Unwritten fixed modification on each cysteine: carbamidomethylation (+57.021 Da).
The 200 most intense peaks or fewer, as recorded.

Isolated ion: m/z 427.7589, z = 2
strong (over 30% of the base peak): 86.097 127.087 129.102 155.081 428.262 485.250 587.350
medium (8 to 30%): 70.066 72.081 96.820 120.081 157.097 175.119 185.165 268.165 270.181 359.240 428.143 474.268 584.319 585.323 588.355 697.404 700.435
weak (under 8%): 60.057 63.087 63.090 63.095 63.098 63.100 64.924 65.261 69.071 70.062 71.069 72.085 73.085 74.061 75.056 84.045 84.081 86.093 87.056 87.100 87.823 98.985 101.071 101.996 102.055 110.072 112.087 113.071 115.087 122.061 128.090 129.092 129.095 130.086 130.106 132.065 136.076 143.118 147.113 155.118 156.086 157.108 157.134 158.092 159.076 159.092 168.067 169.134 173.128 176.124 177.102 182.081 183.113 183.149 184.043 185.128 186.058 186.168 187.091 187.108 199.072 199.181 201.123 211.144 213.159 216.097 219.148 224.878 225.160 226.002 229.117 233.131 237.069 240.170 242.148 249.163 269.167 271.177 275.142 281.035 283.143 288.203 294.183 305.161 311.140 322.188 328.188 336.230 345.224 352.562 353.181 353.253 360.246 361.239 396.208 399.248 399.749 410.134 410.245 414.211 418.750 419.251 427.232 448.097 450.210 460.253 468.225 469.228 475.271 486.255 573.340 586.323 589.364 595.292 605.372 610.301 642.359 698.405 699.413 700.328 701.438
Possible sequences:
#1 GPLLDALR (prob. 0.99)
Modifications: none
Monoisotopic mass: 853.5022 Da
Precursor error: +1.3 ppm
Bond coverage: 7 of 7
Order taken from the database: none
Interpreted peaks: {"86.10": "imm(L/I)", "155.08": "b2", "127.09": "a2", "587.35": "y5", "70.07": "imm(P)", "474.27": "y4", "175.12": "y1", "700.44": "y6", "359.24": "y3", "268.17": "b3", "588.36": "y5 M+1", "399.25": "y7^2", "229.12": "LD internal", "240.17": "a3", "475.27": "y4 M+1", "201.12": "LD-CO internal", "288.20": "y2", "87.10": "imm(L/I) M+1", "701.44": "y6 M+1", "183.15": "PL-CO internal", "158.09": "y1-NH3", "185.13": "AL internal", "399.75": "y7^2 M+1", "211.14": "PL internal", "157.13": "AL-CO internal", "128.09": "a2 M+1", "360.25": "y3 M+1", "418.75": "prec-H2O^2", "157.11": "y1-H2O", "269.17": "b3 M+1", "589.36": "y5 M+2", "419.25": "prec-H2O^2 M+1", "156.09": "b2 M+1", "271.18": "y2-NH3", "176.12": "y1 M+1", "112.09": "imm(R-NH3)", "71.07": "imm(P) M+1"}
Probable co-eluting peptide: GVIVYFR, 2+, precursor 427.25. Ions: b2 157.10, b3 270.18, y2 322.19, y3 485.25, y4 584.32, y5 697.40

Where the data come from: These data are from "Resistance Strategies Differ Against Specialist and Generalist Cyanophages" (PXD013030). Sample details: organism: Synechococcus; treatment: uninfected. Proteins were subjected to digestion with trypsin. Fragment spectra were generated by HCD and measured on Q Exactive.